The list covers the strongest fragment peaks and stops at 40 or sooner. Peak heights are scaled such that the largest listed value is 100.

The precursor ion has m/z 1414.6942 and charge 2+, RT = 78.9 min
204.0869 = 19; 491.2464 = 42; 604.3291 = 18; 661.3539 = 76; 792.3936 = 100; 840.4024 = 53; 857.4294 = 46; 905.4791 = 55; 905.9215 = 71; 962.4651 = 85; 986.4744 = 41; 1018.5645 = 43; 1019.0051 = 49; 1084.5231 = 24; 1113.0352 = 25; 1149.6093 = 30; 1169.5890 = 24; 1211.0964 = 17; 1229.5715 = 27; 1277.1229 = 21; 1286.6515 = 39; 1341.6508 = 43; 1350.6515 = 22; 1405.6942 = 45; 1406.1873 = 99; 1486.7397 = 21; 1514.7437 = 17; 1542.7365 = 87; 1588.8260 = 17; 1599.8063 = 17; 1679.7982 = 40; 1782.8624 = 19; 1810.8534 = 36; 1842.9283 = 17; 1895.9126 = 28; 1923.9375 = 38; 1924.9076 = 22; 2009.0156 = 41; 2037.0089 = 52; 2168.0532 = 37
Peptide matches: {"IAGC[+57.0215]IARDEGWLAEHMLIMGLTNEK": "99%"}
Mass error: -2.9 ppm
Share of listed intensity explained: 92%
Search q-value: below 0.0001
From protein: phosphoenolpyruvate carboxykinase (GTP) (DPMN_174514, A0A9D4E6I1)
Protein positions: 270-294
Organism: Dreissena polymorpha
Neutral mass: 2827.374 Da
Matched peaks: {"491.2464": "y(4)", "604.3291": "y(5) +L", "661.3539": "y(6) +G", "792.3936": "y(7) +M", "905.4791": "y(8) +I", "1018.5645": "y(9) +L", "1149.6093": "y(10) +M", "1286.6515": "y(11) +H", "1486.7397": "y(13) +AE", "1599.8063": "y(14) +L", "1842.9283": "y(16) +GW", "857.4294": "b(8)", "986.4744": "b(9) +E", "1229.5715": "b(11) +GW", "1542.7365": "b(14) +LAE", "1679.7982": "b(15) +H", "840.4024": "b(15)²⁺", "1810.8534": "b(16) +M", "905.9215": "b(16)²⁺", "1923.9375": "b(17) +L", "962.4651": "b(17)²⁺", "2037.0089": "b(18) +I", "1019.0051": "b(18)²⁺", "2168.0532": "b(19) +M", "1084.5231": "b(19)²⁺", "1113.0352": "b(20)²⁺ +G", "1169.5890": "b(21)²⁺ +L", "1277.1229": "b(23)²⁺ +TN", "1341.6508": "b(24)²⁺ +E", "1211.0964": "b(22)-H2O²⁺", "1514.7437": "a(14)", "2009.0156": "a(18)", "1405.6942": "precursor-H2O²⁺", "1406.1873": "precursor-NH3²⁺"}

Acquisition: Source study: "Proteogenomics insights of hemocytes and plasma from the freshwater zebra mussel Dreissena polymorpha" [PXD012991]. Sample species: Dreissena polymorpha. Proteins were subjected to digestion with trypsin. The instrument in this experiment was Q Exactive.